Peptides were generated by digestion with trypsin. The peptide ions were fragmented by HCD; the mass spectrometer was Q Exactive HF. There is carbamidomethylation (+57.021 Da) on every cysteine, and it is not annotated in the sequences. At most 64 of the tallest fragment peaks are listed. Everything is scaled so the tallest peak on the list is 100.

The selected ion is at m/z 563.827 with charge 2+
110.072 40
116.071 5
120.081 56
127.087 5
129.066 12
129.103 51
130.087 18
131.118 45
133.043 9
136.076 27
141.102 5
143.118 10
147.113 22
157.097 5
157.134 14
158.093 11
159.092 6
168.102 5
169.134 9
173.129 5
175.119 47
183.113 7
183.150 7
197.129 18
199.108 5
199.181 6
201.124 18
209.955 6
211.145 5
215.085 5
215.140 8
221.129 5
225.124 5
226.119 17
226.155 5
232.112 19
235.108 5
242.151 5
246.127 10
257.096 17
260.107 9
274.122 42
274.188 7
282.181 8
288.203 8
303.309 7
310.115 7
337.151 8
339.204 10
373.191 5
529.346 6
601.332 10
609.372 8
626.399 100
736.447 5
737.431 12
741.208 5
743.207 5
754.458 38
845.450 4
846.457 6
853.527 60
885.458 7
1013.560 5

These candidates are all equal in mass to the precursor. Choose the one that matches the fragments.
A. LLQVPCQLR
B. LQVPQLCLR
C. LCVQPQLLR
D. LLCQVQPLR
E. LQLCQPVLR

C fits best. Matches among the b and y ions: 3 for A, 4 for B, 9 for C, 3 for D and 4 for E.

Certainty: 99%
Fragment matches: 175.119 is y(1), 288.203 is y(2), 529.346 is y(4), 626.399 is y(5), 754.458 is y(6), 853.527 is y(7), 1013.560 is y(8), 274.122 is b(2), 373.191 is b(3), 158.093 is y(1)-NH3, 609.372 is y(5)-NH3, 737.431 is y(6)-NH3, 246.127 is a(2), 339.204 is internal PQL, 133.043 is immonium C(cam)